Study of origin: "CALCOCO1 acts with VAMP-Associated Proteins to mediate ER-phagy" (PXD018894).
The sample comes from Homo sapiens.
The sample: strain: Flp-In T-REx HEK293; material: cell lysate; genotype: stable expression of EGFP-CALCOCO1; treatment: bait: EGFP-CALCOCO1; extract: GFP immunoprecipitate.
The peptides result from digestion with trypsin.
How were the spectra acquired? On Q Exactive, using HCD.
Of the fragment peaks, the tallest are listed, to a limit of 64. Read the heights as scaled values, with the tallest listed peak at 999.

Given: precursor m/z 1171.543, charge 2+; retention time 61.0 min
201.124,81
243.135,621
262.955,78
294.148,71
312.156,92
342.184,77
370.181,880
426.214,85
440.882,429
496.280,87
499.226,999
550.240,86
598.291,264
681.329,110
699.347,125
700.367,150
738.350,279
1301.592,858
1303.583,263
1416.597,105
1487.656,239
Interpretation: C[Pyro-carbamidomethyl]LLEVTGVADPTGC[Carbamidomethyl]GEGFSYVK [possible]
Peak assignments: b4 at 499.226; b3 at 370.181; y12 at 1301.592; int(LE) at 243.135; b7-H2O at 738.350; b5 at 598.291; y14 at 1487.656; y6 at 700.367; b6 at 699.347; b6-H2O at 681.329; y4 at 496.280; int(VT) at 201.124; a3 at 342.184